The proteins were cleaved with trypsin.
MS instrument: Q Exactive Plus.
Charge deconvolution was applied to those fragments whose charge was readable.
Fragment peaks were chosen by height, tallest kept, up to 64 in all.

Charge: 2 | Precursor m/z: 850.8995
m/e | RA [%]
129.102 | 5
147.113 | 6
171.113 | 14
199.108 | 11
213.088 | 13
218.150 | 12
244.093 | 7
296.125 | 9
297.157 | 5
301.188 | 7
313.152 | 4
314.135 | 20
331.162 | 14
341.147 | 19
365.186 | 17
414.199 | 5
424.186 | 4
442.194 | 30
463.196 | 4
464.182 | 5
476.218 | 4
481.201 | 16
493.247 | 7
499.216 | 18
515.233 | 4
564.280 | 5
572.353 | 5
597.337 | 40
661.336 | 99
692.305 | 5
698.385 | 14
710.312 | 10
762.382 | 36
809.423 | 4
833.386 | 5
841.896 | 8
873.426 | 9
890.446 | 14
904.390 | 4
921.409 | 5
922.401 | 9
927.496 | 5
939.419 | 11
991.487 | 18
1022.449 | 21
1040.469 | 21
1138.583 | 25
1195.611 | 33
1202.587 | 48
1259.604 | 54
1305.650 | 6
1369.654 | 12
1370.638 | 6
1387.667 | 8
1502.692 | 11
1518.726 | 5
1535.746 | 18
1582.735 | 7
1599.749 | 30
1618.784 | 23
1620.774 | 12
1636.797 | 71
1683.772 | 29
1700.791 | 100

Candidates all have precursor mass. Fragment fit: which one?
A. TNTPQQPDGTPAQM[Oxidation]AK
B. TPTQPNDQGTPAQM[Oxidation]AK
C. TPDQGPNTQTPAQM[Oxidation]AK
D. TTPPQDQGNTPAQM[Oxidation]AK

Best fit: C
A count of matched b and y ions gives 11 for A, 12 for B, 21 for C and 10 for D.

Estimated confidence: 0.99
Fragment ions:
129.102  y1-H2O
147.113  y1
171.113  a2
199.108  b2
213.088  internal PD
218.150  y2
244.093  internal DQ
296.125  b3-H2O
297.157  internal PAQ
301.188  y3-CH4SO
313.152  internal PNT
314.135  b3
331.162  internal TQT
341.147  internal PDQ
365.186  y3
414.199  a4
424.186  b4-H2O
442.194  b4
476.218  y4-NH3
481.201  b5-H2O
493.247  y4
499.216  b5
515.233  internal PAQM[Oxidation]A
564.280  y5
597.337  y6-CH4SO
661.336  y6
692.305  b7-H2O
698.385  y7-CH4SO
710.312  b7
762.382  y7
841.896  precursor-H2O²⁺
890.446  y8
921.409  b9-H2O
927.496  y9-CH4SO
939.419  b9
991.487  y9
1022.449  b10-H2O
1040.469  b10
1138.583  y11-CH4SO
1195.611  y12-CH4SO
1202.587  y11
1259.604  y12
1369.654  y13-H2O
1370.638  y13-NH3
1387.667  y13
1502.692  y14
1535.746  y15-CH4SO
1599.749  y15
1700.791  precursor